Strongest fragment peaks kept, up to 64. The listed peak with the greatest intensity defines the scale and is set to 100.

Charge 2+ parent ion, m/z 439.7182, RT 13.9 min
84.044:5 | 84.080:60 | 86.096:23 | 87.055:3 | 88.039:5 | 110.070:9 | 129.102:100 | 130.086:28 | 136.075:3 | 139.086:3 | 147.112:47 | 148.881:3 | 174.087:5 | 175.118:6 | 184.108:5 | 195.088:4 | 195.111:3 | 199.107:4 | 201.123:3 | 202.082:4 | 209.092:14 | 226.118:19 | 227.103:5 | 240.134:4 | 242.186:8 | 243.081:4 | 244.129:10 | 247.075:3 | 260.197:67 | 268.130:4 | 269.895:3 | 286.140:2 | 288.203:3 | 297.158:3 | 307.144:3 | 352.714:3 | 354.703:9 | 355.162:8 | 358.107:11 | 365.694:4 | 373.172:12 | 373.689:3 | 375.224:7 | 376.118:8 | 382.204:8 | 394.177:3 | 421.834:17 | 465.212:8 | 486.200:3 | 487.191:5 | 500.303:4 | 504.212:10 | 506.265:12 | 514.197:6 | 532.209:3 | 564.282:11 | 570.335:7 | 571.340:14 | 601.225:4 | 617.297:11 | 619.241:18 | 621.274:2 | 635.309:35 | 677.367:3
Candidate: DKEMDLK
Assignment confidence: 99%
Competing matches: n/a
PTMs: none
Intensity explained: 74%
Bonds covered: 6 of 6
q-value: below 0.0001
Residues the ladder does not order: none
Peak labels: 84.044 imm(E-18), 84.080 imm(K-17), 86.096 imm(L/I), 88.039 a1, 129.102 y1-18, 130.086 y1-17, 147.112 y1, 226.118 b2-18, 227.103 b2-17, 242.186 y2-18, 244.129 b2, 247.075 int(MD), 260.197 y2, 355.162 b3-18, 358.107 int(EMD-18), 373.172 b3, 373.689 y6-17^2+, 375.224 y3, 376.118 int(EMD), 382.204 y6^2+, 486.200 b4-18, 487.191 b4-17, 504.212 b4, 506.265 y4, 601.225 b5-18, 617.297 y5-18, 619.241 b5, 635.309 y5

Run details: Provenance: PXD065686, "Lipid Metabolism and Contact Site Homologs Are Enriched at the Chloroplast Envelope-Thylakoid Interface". In terms of species, the sample is from Lathyrus oleraceus. The sample: material: chloroplast membrane fraction; extract: sucrose gradient membrane fraction, in-gel tryptic digest. Proteolysis was carried out with trypsin. The mass spectrometer used for acquisition was Orbitrap Eclipse.